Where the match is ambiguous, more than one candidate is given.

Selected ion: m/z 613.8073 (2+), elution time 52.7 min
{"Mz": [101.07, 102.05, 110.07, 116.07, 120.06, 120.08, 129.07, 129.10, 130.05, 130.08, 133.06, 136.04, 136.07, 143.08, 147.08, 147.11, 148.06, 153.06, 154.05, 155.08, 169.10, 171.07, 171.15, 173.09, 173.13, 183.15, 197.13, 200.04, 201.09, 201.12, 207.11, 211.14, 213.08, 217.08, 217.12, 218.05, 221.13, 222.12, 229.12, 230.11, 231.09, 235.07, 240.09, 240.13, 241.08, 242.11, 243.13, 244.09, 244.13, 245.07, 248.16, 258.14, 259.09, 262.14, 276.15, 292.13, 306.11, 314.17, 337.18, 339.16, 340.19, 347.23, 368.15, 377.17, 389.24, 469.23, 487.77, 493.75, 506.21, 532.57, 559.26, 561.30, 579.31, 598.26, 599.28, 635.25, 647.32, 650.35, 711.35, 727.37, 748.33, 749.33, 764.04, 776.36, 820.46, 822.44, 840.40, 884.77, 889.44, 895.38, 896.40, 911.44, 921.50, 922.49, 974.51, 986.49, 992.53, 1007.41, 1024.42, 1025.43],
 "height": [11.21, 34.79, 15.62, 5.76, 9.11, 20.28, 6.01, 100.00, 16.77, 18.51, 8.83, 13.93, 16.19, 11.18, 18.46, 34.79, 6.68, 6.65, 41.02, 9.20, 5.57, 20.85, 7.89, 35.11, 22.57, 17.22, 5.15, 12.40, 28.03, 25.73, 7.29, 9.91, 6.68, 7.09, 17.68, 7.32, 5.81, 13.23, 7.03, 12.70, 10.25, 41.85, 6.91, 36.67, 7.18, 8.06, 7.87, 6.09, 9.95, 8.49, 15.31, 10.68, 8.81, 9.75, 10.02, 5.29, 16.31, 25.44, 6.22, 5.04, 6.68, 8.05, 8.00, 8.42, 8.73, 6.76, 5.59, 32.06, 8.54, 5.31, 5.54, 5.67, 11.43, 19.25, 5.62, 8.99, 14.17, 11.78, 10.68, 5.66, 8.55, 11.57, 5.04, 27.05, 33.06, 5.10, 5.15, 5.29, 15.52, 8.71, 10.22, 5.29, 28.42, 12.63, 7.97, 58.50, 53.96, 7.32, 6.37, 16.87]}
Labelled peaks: y1 = 147.11, y2 = 248.16, y3 = 347.23, y5 = 579.31, y6 = 650.35, y8 = 820.46, y9 = 921.50, y10 = 992.53, b2 = 235.07, b3 = 306.11, y1-H2O = 129.10, y1-NH3 = 130.08, y5-H2O = 561.30, y10-H2O 2+ = 487.77, b2-CH4SO = 171.07, b3-CH4SO = 242.11
Matches: {"SM(+15.99)ATGLATMVTK": 0.99}
Chemical formula: C50H91N13O18S2
Error: -3.7 ppm
Matched intensity: 28%
Source protein: DUF4355 domain-containing protein (GXM18_17880, A0ABX6JAN9)
Protein positions: 120-131
Taxon: Blautia producta
Neutral mass: 1225.600 Da
Order not fixed by the main ion series: S1-M2, G5-L6, T8-M9
Likely interfering peptide: AEEFLEEDDK [z=2] - b2 = 201.09, y2 = 262.14, y3 = 377.17, y4 = 506.21, y5 = 635.25, y6 = 748.33

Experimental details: Origin (species): Blautia producta ATCC 27340 = DSM 2950. Enzyme used for proteolysis: trypsin. How were the ions fragmented? By HCD.